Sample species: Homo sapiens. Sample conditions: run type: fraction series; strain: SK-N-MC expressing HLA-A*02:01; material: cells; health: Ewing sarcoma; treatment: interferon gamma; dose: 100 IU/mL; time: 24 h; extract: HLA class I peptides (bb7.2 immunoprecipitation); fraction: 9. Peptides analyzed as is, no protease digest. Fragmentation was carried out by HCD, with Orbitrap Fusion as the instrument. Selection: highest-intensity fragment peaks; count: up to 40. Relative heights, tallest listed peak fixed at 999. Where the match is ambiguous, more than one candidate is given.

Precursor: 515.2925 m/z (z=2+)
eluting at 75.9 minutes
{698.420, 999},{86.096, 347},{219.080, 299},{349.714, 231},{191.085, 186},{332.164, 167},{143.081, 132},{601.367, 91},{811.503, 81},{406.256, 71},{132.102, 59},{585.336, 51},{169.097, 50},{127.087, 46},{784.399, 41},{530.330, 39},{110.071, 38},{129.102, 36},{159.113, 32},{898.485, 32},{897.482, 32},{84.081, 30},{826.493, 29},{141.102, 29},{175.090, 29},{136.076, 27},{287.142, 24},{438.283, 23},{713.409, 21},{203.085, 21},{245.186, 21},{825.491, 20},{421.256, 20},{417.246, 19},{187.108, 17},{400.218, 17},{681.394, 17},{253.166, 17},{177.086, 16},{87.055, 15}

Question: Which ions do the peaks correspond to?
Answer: 132.102: y1+, 417.246: y3+, 530.330: y4+, 601.367: y5+, 698.420: y6+, 349.714: y6++, 811.503: y7+, 406.256: y7++, 219.080: b2+, 332.164: b3+, 898.485: b8+, 400.218: y3-NH3+, 681.394: y6-NH3+, 191.085: a2+, 141.102: PA-CO internal, 169.097: PA internal, 438.283: PALR internal, 86.096: immonium L/I

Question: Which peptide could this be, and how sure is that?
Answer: {"SMIPALREL": "99%"}

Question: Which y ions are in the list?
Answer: y1, y3, y4, y5, y6 and y7.

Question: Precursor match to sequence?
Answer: Since the calculated m/z is 515.2917, the error works out to +1.5 ppm.